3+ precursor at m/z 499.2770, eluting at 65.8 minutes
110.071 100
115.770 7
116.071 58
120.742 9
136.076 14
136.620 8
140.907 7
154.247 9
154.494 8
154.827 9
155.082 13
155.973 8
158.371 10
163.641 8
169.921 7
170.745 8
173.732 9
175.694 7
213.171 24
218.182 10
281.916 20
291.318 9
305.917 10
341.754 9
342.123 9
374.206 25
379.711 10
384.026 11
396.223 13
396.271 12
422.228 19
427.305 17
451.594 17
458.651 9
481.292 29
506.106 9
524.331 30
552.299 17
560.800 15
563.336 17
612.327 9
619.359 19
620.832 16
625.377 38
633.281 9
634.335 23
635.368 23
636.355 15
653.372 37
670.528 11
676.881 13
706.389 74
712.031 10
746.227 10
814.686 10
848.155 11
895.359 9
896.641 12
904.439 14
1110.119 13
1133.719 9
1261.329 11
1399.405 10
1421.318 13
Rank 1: RPGIGATHSSRFIP (prob. 99%)
Precursor mass error: +2.4 ppm | Intensity explained: 46% | Bonds covered: 7 of 13 | Measured neutral mass: 1494.809 Da | Order not fixed by the main ion series: R1-G5, A6-T7, S10-R11
Fragment assignments:
* 110.071 = immonium H
* 116.071 = y1
* 155.082 = int. PG
* 396.223 = int. PGIGA
* 422.228 = y7²⁺
* 481.292 = b5
* 552.299 = b11-NH3²⁺
* 560.800 = b11²⁺
* 619.359 = y5
* 625.377 = a7
* 634.335 = b12²⁺
* 635.368 = b7-H2O
* 636.355 = b7-NH3
* 653.372 = b7
* 706.389 = y6

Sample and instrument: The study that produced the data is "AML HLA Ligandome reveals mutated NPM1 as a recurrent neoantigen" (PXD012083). In terms of species, the sample is from Homo sapiens. Recorded for this sample: material: peripheral blood mononuclear cells; clinical group: acute myeloid leukemia; extract: HLA-bound peptides (immunoprecipitation). Peptides analyzed as is, no protease digest. Fragmentation method: HCD.